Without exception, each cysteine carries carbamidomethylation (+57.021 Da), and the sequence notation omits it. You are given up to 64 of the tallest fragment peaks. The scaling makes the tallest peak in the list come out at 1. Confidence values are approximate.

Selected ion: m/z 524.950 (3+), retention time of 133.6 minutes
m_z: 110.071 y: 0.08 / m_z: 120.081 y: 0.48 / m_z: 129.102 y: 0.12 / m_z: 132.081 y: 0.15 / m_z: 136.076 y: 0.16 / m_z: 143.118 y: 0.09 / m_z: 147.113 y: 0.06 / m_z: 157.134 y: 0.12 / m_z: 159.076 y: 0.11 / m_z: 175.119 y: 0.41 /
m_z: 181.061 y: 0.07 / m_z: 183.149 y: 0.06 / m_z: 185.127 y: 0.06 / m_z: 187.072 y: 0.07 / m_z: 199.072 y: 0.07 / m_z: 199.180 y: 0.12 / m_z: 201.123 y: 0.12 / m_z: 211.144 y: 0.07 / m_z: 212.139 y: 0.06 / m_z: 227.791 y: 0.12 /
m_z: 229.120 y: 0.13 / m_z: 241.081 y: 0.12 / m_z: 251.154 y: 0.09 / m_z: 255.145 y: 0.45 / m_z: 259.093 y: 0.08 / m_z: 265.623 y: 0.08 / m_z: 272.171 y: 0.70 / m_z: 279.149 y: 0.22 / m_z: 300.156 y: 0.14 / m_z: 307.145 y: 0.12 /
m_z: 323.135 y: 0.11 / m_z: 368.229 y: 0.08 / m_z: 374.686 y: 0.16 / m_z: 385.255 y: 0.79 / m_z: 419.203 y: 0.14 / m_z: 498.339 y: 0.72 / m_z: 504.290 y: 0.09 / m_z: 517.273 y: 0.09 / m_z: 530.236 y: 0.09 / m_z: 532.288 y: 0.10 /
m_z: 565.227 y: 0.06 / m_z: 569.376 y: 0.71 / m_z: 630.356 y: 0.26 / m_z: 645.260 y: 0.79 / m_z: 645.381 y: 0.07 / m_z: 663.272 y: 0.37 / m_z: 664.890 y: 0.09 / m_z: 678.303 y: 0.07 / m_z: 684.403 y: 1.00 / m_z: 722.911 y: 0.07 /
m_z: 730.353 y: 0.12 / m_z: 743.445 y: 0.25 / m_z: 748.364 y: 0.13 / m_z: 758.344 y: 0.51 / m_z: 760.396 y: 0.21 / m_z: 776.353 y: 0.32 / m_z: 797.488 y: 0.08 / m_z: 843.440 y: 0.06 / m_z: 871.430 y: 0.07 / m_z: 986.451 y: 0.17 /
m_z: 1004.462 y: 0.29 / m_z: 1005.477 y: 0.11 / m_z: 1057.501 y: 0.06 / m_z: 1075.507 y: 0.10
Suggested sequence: EDFRDLLDALLPR, probability 0.99
Modified residues: none; Monoisotopic mass: 1571.8308 Da; Matched intensity: 74%; Bond coverage: 9 of 12; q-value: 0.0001; Source protein: U6 snRNA phosphodiesterase 1 (Usb1, Q91W78); Protein's organism: Mus musculus; Neutral mass: 1571.828 Da; Order not fixed by the main ion series: E1-D2, F3-D5
What each peak is: 684.40 y(6); 385.26 y(3); 645.26 b(5)-H2O; 498.34 y(4); 569.38 y(5); 272.17 y(2); 758.34 b(6)-H2O; 120.08 F immonium; 255.15 y(2)-NH3; 175.12 y(1); 663.27 b(5); 776.35 b(6); 1004.46 b(8); 986.45 b(8)-H2O; 419.20 internal-DFR; 300.16 internal-LDA; 229.12 internal-DL; 748.36 a(6); 201.12 internal-DL-CO; 157.13 internal-AL-CO; 159.08 internal-DA-CO; 323.14 b(5)-H2O++; 532.29 internal-FRDL; 1075.51 b(9); 530.24 b(4)-H2O; 664.89 y(11)++; 265.62 b(4)-H2O++; 797.49 y(7); 368.23 y(3)-NH3; 187.07 internal-DA; 871.43 b(7)-H2O; 211.14 internal-LP; 1057.50 b(9)-H2O; 185.13 internal-AL; 183.15 internal-LP-CO

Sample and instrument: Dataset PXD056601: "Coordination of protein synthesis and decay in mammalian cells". Sampled organism(s): Mus musculus. The proteins were cleaved with trypsin. Mass spectrometer Orbitrap Exploris 480, fragmentation HCD.